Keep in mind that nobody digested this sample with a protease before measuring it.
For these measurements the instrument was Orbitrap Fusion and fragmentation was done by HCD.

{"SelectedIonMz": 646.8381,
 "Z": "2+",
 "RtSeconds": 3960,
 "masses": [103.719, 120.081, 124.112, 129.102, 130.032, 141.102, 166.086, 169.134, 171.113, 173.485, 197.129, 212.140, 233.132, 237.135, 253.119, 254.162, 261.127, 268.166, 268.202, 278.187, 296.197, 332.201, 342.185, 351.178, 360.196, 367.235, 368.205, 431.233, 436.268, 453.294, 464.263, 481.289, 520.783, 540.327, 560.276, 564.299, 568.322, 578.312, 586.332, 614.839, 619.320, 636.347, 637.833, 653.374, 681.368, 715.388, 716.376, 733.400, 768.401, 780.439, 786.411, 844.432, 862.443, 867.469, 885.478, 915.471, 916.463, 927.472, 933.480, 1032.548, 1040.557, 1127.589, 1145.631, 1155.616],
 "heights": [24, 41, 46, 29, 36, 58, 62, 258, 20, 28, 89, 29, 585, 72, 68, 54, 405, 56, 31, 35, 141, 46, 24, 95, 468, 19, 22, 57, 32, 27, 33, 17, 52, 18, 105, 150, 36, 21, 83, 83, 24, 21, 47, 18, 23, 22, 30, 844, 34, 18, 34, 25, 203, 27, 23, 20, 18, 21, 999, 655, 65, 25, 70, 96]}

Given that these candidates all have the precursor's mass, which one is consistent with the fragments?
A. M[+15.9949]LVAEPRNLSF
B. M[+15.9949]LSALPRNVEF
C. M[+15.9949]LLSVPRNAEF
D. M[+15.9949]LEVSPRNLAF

Select A (M[+15.9949]LVAEPRNLSF). How many b and y ions match? 17 for A, 6 for B, 7 for C and 6 for D.

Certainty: 0.99
Ion assignments:
166.086 y1
253.119 y2
636.347 y5
733.400 y6
862.443 y7
933.480 y8
1032.548 y9
1145.631 y10
261.127 b2
360.196 b3
431.233 b4
560.276 b5
927.472 b8
1040.557 b9
520.783 b9^2+
1127.589 b10
564.299 b10^2+
619.320 y5-NH3
715.388 y6-H2O
716.376 y6-NH3
844.432 y7-H2O
915.471 y8-H2O
197.129 b2-CH4SO
296.197 b3-CH4SO
342.185 b3-H2O
367.235 b4-CH4SO
233.132 a2
332.201 a3
614.839 parent-CH4SO^2+
637.833 parent-H2O^2+
171.113 internal-VA
254.162 internal-PR
368.205 internal-PRN
481.289 internal-PRNL
568.322 internal-PRNLS
120.081 imm. F